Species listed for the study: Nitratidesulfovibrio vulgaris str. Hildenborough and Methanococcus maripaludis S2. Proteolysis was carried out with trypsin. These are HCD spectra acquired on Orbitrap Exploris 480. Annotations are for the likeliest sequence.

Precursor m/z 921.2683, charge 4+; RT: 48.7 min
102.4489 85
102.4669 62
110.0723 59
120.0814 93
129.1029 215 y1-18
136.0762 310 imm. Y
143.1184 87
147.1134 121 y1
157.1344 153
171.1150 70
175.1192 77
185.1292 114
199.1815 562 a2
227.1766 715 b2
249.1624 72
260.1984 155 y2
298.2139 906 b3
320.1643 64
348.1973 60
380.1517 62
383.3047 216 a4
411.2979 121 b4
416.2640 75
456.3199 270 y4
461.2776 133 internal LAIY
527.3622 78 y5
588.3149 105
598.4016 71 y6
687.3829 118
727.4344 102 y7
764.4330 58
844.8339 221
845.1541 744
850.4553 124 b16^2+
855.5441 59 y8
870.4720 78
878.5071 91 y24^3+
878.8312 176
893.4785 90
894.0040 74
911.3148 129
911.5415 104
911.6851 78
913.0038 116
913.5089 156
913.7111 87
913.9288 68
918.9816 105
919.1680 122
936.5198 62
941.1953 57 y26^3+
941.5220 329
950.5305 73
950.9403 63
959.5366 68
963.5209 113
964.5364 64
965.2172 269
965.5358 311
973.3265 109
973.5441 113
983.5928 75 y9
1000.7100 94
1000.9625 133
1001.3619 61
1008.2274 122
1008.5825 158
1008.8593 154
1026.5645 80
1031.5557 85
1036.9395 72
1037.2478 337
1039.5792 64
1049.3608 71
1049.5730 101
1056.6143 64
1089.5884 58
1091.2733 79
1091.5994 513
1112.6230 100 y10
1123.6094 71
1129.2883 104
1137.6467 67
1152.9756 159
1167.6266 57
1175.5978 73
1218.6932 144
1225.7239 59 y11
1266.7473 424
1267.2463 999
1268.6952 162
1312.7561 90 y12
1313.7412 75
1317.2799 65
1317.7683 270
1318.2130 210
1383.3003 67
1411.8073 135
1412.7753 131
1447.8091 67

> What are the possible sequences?
  LLAIYSEAGMTPPNLKDVLETLSLEQKEAAPVLK | highly likely, 90%

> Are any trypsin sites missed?
2 in total, after K16 and K27.

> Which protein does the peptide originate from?
Selenocysteine-specific elongation factor (selB, Q72ER9, Nitratidesulfovibrio vulgaris), residues 525 to 558.